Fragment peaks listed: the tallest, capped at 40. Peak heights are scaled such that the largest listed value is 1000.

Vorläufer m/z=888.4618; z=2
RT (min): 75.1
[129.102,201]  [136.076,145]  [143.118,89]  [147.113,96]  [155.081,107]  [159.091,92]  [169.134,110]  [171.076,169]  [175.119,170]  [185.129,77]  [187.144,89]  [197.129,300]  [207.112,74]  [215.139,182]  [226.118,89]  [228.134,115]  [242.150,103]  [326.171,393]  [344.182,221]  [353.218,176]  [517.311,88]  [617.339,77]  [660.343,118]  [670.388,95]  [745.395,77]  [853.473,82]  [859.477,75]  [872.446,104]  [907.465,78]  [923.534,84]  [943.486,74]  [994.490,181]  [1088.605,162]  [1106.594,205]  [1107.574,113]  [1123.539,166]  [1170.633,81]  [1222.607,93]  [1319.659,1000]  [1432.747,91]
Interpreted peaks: 175.119 [y1] | 187.144 [a2] | 197.129 [b2-H2O] | 215.139 [b2] | 326.171 [b3-H2O] | 344.182 [b3] | 517.311 [y5] | 907.465 [y8] | 994.490 [y9] | 1123.539 [y10] | 1222.607 [y11] | 1319.659 [y12] | 1432.747 [y13]
Peptide candidates:
1. ITELPVESFQN[Deamidated]ATGLR, moderate, 70%
2. ITELPVESFQ[Deamidated]NATGLR, very weak, 25%
The peaks do not settle the modification site.
Observed mass: 1774.909 Da

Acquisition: Species of origin: Homo sapiens. The sample: material: lung tissue; clinical group: adjacent non-malignant lung tissue; method: nanoLC-MS/MS, Q Exactive Plus, data-dependent, label-free. Method used for fragmentation: HCD.